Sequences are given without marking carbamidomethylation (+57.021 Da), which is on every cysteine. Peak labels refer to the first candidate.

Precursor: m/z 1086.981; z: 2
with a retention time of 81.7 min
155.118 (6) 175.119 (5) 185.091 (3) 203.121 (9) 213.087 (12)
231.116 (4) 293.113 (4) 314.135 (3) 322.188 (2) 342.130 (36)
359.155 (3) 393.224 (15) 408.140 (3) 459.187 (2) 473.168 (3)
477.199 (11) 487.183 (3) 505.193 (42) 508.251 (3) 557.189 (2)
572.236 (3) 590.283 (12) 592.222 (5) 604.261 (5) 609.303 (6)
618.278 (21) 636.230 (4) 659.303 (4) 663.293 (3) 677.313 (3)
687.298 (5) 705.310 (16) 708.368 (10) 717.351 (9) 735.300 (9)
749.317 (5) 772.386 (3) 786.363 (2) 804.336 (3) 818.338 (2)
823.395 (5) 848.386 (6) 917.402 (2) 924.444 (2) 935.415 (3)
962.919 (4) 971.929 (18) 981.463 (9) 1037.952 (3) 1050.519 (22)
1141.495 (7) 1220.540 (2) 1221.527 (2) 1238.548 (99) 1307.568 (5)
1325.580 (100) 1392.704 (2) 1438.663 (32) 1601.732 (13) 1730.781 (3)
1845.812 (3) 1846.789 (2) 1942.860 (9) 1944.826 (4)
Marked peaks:
mz,ion
175.119,y(1)
322.188,y(2)
393.224,y(3)
508.251,y(4)
609.303,y(5)
708.368,y(6)
823.395,y(7)
924.444,y(8)
981.463,y(9)
1141.495,y(10)
1238.548,y(11)
1325.580,y(12)
663.293,y(12)^2
1438.663,y(13)
1601.732,y(14)
1730.781,y(15)
1845.812,y(16)
1942.860,y(17)
971.929,y(17)^2
231.116,b(2)
572.236,b(5)
735.300,b(6)
848.386,b(7)
935.415,b(8)
1220.540,y(11)-18
1221.527,y(11)-17
1307.568,y(12)-18
962.919,y(17)-18^2
917.402,b(8)-18
203.121,a(2)
185.091,SP internal
213.087,PD internal
293.113,EY internal
342.130,PDE internal
408.140,DEY internal
473.168,MPDE internal
505.193,PDEY internal
618.278,PDEYI internal
705.310,PDEYIS internal
Potential peptides: {"VMPDEYISPCGTDVTDAFR": "99%"}
Molecular formula: C93H141N23O33S2; Backbone bonds with an ion: 17 of 18; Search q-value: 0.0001; Observed mass: 2171.947 Da

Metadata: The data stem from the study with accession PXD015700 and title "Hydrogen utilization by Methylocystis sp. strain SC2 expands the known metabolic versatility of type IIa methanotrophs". The origin of the sample is Methylocystis hydrogenophila. Conditions of this sample: strain: SC2; material: cells. Protein cleavage by trypsin. The instrument in this experiment was Q Exactive.